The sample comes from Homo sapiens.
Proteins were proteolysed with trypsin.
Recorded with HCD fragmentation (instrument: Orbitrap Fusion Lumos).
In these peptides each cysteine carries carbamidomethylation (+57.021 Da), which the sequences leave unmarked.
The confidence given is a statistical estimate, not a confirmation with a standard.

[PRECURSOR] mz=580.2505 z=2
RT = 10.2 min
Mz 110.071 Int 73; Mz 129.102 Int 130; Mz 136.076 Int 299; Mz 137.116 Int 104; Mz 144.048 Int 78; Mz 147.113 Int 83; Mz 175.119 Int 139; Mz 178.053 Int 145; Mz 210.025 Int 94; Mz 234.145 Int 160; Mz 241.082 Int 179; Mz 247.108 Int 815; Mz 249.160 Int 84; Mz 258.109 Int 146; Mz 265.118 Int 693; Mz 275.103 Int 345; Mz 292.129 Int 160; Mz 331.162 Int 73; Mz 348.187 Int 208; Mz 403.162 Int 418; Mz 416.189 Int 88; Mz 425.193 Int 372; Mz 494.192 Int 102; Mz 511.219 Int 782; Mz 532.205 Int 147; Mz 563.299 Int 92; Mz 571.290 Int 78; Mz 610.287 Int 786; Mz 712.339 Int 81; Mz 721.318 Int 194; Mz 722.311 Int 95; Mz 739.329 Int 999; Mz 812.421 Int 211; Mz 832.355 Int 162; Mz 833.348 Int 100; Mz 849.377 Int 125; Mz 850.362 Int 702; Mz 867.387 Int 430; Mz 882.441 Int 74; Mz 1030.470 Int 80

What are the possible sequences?
#1 EYQEVM(+31.99)NSK (90%)

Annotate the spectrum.
147.11 → y1
234.15 → y2
348.19 → y3
511.22 → y4
610.29 → y5
739.33 → y6
867.39 → y7
129.10 → y1-H2O
331.16 → y3-NH3
494.19 → y4-NH3
247.11 → y4-H2O 2+
721.32 → y6-H2O
849.38 → y7-H2O
850.36 → y7-NH3
425.19 → y7-H2O 2+
275.10 → b2-H2O
403.16 → b3-H2O
532.21 → b4-H2O
265.12 → a2
258.11 → internal-QE
292.13 → internal-YQ
136.08 → imm. Y

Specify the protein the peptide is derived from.
Keratin, type II cuticular Hb2 (KRT82, Q9NSB4), residues 402 to 410; the same sequence is also encoded elsewhere (other genes: 5).

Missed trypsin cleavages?
Zero.

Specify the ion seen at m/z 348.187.
The signal at m/z 348.187 is annotated y3: the last 3 residues (NSK), charge 1+.

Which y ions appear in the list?
y1, y2, y3, y4, y5, y6 and y7.